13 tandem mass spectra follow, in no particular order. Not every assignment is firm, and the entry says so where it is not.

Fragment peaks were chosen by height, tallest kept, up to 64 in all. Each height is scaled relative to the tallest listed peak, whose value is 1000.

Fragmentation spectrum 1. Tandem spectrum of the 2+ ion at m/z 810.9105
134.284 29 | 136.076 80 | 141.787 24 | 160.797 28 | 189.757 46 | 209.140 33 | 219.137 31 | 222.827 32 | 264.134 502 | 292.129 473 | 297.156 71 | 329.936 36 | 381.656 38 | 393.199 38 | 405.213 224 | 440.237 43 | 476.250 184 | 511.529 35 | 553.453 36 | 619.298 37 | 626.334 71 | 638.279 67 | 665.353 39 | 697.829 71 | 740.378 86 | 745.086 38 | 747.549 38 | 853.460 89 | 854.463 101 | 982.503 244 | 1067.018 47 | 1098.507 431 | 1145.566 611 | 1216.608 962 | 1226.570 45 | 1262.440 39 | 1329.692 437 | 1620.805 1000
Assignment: [+57.0215]-AYIAYELNSVQHR (50%)
Labelled peaks: 136.076 (imm(Y)); 264.134 (a2); 292.129 (b2); 405.213 (b3); 440.237 (y3); 476.250 (b4); 626.334 (y5); 665.353 (y11++); 740.378 (y6); 853.460 (y7); 982.503 (y8); 1145.566 (y9); 1216.608 (y10); 1329.692 (y11); 1620.805 (prec)

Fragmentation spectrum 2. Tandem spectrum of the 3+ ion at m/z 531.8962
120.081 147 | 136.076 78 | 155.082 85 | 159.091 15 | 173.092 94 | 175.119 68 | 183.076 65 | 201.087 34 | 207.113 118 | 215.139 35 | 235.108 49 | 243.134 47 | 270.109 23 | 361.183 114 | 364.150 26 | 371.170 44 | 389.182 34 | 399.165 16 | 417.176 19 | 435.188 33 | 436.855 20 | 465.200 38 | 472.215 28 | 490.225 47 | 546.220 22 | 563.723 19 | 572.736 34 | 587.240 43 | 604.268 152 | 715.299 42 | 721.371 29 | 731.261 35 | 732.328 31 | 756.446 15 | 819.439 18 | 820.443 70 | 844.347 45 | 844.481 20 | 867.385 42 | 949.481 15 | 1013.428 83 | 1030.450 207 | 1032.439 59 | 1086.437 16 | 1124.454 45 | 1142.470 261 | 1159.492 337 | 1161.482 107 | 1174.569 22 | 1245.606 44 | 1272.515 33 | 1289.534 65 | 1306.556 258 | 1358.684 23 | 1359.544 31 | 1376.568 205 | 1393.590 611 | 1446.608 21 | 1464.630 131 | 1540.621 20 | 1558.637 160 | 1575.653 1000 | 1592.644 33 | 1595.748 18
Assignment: not identified

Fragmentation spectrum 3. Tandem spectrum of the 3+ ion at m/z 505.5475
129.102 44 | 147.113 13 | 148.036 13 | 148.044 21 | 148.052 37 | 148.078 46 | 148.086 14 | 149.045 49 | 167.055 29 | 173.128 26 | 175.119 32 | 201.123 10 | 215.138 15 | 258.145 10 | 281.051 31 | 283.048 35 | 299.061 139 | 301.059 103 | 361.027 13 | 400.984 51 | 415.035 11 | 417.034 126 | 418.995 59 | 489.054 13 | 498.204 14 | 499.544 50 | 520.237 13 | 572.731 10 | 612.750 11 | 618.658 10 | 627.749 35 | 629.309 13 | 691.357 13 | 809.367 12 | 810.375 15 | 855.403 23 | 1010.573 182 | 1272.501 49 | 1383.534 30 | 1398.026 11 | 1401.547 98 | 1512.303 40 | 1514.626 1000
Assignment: LEEAEKAADESER, carrying a calcium ion in place of two protons (+37.947 Da) at an undetermined site (40%)
Labelled peaks: 175.119 (y1); 215.138 (a2); 498.204 (b9++); 499.544 (prec-H2O+++); 520.237 (y4); 627.749 (y11-H2O++); 1272.501 (y11); 1383.534 (y12-H2O); 1401.547 (y12); 1514.626 (prec)

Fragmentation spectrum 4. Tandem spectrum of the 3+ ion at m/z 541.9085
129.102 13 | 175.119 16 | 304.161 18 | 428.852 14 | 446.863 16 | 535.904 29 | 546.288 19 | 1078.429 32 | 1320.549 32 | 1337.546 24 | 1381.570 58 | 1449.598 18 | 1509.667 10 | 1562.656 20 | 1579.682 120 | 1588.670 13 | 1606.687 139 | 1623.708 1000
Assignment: NKHEAMITDLEER and a calcium ion in place of two protons (+37.947 Da), position not fixed by the fragments (40%)
Labelled peaks: 175.119 (y1); 304.161 (y2); 535.904 (prec-H2O+++); 546.288 (y4); 1078.429 (b9); 1320.549 (b11); 1381.570 (y11); 1449.598 (b12); 1509.667 (y12); 1623.708 (prec)

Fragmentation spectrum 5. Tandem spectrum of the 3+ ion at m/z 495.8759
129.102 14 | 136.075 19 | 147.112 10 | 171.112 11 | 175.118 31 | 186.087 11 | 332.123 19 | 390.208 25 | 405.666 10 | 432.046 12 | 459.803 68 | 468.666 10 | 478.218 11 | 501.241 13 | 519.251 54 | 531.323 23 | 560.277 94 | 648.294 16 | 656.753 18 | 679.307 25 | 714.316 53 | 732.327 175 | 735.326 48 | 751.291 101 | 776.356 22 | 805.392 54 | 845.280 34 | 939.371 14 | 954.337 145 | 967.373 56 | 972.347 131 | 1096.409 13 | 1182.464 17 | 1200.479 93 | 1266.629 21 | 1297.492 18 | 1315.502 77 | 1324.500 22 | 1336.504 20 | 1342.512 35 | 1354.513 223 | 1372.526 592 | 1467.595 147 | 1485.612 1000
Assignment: LGDLQADSEESQR and a calcium ion in place of two protons (+37.947 Da), position not fixed by the fragments (90%)
Labelled peaks: 171.112 (b2); 175.118 (y1); 390.208 (y3); 501.241 (y4-H2O); 519.251 (y4); 648.294 (y5); 735.326 (y6); 751.291 (b7); 939.371 (a9); 967.373 (b9); 1096.409 (b10); 1182.464 (y10-H2O); 1200.479 (y10); 1297.492 (y11-H2O); 1315.502 (y11); 1354.513 (y12-H2O); 1372.526 (y12); 1485.612 (prec)

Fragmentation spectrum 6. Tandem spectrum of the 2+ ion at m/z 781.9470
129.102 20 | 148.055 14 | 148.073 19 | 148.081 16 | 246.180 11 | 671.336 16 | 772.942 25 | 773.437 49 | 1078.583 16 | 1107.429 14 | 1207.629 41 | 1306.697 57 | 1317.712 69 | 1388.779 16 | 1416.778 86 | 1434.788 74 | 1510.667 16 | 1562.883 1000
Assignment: KKVEAQLQELQVK + a sodium ion in place of a proton (+21.982 Da) (site open) (90%)
Labelled peaks: 129.102 (y1-H2O); 246.180 (y2); 772.942 (prec-H2O++); 773.437 (prec-NH3++); 1078.583 (y9); 1207.629 (y10); 1306.697 (y11); 1317.712 (b11); 1388.779 (a12); 1416.778 (b12); 1434.788 (y12); 1562.883 (prec)

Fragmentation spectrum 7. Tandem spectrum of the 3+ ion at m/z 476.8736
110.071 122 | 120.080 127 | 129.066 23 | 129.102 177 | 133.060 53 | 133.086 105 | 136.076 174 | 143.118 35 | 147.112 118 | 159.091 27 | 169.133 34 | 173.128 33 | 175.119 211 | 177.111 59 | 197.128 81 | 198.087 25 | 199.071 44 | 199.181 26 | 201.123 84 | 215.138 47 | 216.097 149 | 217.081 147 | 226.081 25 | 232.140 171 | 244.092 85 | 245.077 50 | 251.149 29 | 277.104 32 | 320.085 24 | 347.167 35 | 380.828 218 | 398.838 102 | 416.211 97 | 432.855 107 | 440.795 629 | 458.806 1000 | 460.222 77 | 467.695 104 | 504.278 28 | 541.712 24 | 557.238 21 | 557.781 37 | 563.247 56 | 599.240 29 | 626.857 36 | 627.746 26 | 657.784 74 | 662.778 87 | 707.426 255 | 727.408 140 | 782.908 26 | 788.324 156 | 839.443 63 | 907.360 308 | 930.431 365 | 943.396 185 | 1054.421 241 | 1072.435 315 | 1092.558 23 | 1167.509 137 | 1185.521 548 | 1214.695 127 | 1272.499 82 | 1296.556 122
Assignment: NELEIPGQYDGR, carrying a calcium ion in place of two protons (+37.947 Da) at an undetermined site (90%)
Labelled peaks: 136.076 (imm(Y)); 175.119 (y1); 216.097 (a2); 226.081 (b2-H2O); 232.140 (y2); 244.092 (b2); 657.784 (y11++); 943.396 (y8); 1054.421 (y9-H2O); 1072.435 (y9); 1167.509 (y10-H2O); 1185.521 (y10); 1296.556 (y11-H2O)

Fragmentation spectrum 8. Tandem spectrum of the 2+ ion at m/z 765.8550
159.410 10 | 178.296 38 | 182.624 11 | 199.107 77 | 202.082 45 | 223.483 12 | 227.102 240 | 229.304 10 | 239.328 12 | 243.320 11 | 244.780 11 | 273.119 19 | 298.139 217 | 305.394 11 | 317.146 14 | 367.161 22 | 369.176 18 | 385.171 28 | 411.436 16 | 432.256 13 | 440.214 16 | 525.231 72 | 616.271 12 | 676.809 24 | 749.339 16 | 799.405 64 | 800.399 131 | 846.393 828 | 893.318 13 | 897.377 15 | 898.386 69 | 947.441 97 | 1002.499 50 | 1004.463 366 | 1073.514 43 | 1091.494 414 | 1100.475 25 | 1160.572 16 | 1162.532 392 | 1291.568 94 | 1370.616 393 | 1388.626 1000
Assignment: AAPEASGTPS[+27.9949]SDAVSR (40%) / AAPEASGTPSS[+27.9949]DAVSR (35%) / AAPEASGTPSSDAVS[+27.9949]R (10%)
The doubt is over which residue is modified.
Labelled peaks (best match): 199.107 (int(TP)); 227.102 (int(PE)); 298.139 (int(APE)); 317.146 (int(ASGT)); 369.176 (b4); 385.171 (int(PEAS)); 432.256 (y4); 440.214 (b5); 749.339 (y7); 846.393 (y8); 947.441 (y9); 1004.463 (y10); 1091.494 (y11); 1162.532 (y12); 1291.568 (y13); 1370.616 (y14-H2O); 1388.626 (y14)

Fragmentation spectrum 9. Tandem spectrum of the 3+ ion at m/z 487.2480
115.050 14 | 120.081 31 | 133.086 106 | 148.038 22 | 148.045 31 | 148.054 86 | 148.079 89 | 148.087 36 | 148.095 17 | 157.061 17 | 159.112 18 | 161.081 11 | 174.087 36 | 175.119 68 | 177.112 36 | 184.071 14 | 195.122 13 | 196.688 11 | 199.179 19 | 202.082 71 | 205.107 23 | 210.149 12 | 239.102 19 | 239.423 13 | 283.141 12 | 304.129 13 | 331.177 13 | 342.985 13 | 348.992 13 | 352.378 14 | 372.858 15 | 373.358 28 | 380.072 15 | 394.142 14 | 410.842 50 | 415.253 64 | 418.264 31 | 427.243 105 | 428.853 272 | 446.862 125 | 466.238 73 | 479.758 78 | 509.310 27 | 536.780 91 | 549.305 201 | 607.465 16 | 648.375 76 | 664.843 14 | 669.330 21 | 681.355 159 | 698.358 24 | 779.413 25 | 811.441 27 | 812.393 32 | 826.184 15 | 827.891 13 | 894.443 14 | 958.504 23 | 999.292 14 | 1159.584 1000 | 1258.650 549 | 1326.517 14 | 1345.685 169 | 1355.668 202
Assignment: NSVSNFLH[+57.0215]SLER (60%) / NSVSNFLHSLE[+57.0215]R (10%)
The doubt is over which residue is modified.
Labelled peaks (best match): 120.081 (imm(F)); 174.087 (a2); 175.119 (y1); 184.071 (b2-H2O); 202.082 (b2); 283.141 (b3-H2O); 479.758 (y7++); 536.780 (y8++); 698.358 (y5); 811.441 (y6); 958.504 (y7); 1159.584 (y9); 1258.650 (y10); 1345.685 (y11)

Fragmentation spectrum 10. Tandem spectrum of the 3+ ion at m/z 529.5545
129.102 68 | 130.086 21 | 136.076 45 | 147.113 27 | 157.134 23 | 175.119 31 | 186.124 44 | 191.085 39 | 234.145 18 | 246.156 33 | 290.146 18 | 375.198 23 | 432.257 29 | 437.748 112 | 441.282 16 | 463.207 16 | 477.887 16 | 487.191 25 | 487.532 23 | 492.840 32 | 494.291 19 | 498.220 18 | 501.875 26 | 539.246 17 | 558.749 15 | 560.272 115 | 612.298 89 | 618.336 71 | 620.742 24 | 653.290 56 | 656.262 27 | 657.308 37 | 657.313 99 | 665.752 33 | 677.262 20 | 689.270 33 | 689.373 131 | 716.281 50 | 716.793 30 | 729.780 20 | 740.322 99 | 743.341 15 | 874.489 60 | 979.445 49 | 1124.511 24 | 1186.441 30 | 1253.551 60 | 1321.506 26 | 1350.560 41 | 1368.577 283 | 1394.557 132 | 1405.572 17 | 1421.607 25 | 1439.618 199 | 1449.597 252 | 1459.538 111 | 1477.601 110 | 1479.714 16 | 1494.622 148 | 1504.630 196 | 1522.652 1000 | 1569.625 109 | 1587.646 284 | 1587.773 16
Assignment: no reliable match

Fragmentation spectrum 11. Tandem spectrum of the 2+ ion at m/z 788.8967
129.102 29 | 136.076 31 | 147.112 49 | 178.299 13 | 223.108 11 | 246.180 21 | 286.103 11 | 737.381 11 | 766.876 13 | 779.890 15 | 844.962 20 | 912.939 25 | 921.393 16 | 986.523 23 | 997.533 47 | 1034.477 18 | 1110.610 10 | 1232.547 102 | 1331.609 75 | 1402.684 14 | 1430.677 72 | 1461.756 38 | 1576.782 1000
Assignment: DTSYLFITGPDVVK with a sodium ion in place of a proton (+21.982 Da); the site is not settled (90%)
Labelled peaks: 129.102 (y1-H2O); 136.076 (imm(Y)); 147.112 (y1); 246.180 (y2); 286.103 (b3-H2O); 737.381 (y7); 779.890 (prec-H2O++); 997.533 (y9); 1110.610 (y10); 1232.547 (b11); 1331.609 (b12); 1402.684 (a13); 1430.677 (b13); 1461.756 (y13); 1576.782 (prec)

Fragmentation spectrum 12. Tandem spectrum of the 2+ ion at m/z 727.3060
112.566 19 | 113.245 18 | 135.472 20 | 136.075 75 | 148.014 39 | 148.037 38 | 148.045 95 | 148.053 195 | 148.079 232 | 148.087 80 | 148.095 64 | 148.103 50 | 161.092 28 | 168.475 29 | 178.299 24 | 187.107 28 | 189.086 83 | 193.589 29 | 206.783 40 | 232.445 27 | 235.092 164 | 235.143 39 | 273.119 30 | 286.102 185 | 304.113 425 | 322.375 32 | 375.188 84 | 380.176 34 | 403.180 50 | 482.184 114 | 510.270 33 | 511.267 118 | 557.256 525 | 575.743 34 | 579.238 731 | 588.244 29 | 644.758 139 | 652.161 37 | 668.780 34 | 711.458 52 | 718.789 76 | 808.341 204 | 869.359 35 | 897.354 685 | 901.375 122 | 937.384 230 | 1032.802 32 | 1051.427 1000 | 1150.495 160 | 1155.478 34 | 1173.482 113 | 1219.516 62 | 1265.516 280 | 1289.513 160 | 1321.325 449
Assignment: TSDVNETQPPQSE, carrying a sodium ion in place of a proton (+21.982 Da) at an undetermined site (90%)
Labelled peaks: 161.092 (a2); 189.086 (b2); 235.092 (y2); 286.102 (b3-H2O); 304.113 (b3); 375.188 (a4); 403.180 (b4); 557.256 (y5); 718.789 (prec-NH3++); 869.359 (a8); 897.354 (b8); 937.384 (y8); 1051.427 (y9); 1150.495 (y10); 1219.516 (b11); 1265.516 (y11); 1289.513 (b12-NH3)

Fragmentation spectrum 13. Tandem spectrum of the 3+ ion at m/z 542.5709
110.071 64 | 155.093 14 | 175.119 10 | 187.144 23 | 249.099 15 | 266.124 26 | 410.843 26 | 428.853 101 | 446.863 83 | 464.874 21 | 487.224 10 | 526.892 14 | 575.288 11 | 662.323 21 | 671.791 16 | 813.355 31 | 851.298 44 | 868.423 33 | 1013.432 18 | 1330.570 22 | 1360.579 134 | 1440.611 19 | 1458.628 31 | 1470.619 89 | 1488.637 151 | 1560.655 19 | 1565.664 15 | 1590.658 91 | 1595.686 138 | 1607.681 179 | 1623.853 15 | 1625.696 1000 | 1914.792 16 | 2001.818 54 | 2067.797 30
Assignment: HQAFEAELSANQSR + a calcium ion in place of two protons (+37.947 Da) (site open) (90%)
Labelled peaks: 110.071 (imm(H)); 175.119 (y1); 249.099 (b2-NH3); 266.124 (b2); 487.224 (y4-NH3); 575.288 (y5); 662.323 (y6); 671.791 (y12-H2O++); 813.355 (prec++); 851.298 (b7); 1013.432 (y9); 1360.579 (y12); 1470.619 (y13-H2O); 1488.637 (y13); 1625.696 (prec)

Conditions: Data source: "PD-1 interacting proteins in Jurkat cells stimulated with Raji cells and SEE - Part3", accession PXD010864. Organism(s): Homo sapiens. Affinity purification-mass spectrometry of Twin-Strep-tagged PD-1 expressed in Jurkat T cells to define the PD-1 interactome after contact with Raji B cells, with or without PD-L1 and the superantigen SEE. Cells were lysed before or 2 and 5 min after contact, with untagged PD-1 Jurkat cells as specificity controls, in three biological replicates. The runs here are peak lists from data-dependent runs used for spectral library building. Peptides were generated by digestion with trypsin. Instrument = Orbitrap Fusion Lumos. The peak lists were processed by MaxQuant, which moves fragments of known charge to their 1+ m/z.